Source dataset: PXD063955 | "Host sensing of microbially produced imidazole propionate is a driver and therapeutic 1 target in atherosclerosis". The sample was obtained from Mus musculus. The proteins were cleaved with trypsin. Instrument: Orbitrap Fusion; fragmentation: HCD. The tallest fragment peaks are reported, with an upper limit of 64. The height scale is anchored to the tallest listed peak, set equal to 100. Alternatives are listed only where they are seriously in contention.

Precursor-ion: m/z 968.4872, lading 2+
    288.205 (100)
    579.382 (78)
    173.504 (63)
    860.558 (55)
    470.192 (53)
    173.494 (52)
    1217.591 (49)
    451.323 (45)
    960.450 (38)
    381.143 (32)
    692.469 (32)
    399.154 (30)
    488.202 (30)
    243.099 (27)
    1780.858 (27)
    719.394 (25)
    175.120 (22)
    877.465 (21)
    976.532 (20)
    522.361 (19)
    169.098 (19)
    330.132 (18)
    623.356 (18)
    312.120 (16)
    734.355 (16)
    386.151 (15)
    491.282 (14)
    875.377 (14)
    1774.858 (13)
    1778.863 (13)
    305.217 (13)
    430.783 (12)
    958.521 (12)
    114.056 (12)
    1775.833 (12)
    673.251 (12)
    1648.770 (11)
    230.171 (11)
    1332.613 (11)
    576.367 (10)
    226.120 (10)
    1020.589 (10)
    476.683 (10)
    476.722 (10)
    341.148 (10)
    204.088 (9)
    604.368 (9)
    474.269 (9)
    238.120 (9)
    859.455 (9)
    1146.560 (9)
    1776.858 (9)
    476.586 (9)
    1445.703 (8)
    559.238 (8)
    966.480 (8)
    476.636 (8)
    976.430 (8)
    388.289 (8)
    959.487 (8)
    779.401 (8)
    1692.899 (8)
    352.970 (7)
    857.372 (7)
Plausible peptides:
  (+304.21)-GEIDASVPEMEADLR | 99%
Calculated mass: 1934.9580 Da
Precursor error: +1.0 ppm
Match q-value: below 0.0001
Neutral mass: 1934.960 Da
Order not shown by the fragments: G1-E2, P8-E9, M10-E11, A12-D13
Annotated peaks:
y1	175.120
y2	288.205
whole tag	305.217
y4	474.269
b2	491.282
a3	576.367
b3	604.368
int(PEMEAD)	673.251
b4	719.394
y6	734.355
b6-H2O	859.455
b6	877.465
b7-H2O	958.521
precursor-H2O++	959.487
y8	960.450
b7	976.532
y10	1146.560
y11	1217.591
y12	1332.613
y13	1445.703
b13	1648.770